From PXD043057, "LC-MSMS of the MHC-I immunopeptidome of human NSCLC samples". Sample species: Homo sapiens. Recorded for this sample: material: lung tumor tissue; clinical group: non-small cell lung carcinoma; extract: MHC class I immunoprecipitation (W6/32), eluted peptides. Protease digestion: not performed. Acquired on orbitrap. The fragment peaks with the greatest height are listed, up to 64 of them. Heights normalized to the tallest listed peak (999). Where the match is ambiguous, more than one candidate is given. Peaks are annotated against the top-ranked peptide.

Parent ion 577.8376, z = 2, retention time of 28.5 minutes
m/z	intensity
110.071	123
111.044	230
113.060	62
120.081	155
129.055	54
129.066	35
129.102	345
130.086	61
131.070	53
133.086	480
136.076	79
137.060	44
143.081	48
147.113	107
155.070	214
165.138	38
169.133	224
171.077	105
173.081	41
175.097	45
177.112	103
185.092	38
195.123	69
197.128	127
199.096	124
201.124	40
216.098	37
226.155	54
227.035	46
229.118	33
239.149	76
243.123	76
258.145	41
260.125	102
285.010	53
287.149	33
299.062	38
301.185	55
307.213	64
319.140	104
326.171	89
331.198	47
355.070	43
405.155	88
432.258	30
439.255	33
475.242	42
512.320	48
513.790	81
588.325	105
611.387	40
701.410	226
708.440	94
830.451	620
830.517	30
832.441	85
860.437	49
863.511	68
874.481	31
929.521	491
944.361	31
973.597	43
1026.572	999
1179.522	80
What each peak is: y2+ +HY 319.14, y3+ +R 475.24, y4+ +I 588.33, y5+ +I 701.41, y6+ +E 830.45, y7+ +V 929.52, y8+ +P 1026.57, y8++ 513.79, b2+ +KP 226.16, b8+ 973.60, b3-H2O+ 307.21, int. PV-CO 169.13, int. PV 197.13, int. VE-CO 201.12, int. VE 229.12, int. PVE 326.17, int. PVEI 439.26, int. EIIR 512.32, int. PVEIIR 708.44, H immonium 110.07, Y immonium 136.08
Interpretation: KPVEIIRHY
Chance of being right: 99%
Modified residues: none
Calculated mass: 1153.6608 Da
Error: -0.1 ppm
Explained intensity: 51%
Source protein: Probable ATP-dependent RNA helicase DDX20 (DDX20, Q9UHI6)
Location: 608-616
Observed mass: 1153.661 Da
Residues whose order the peaks leave open: none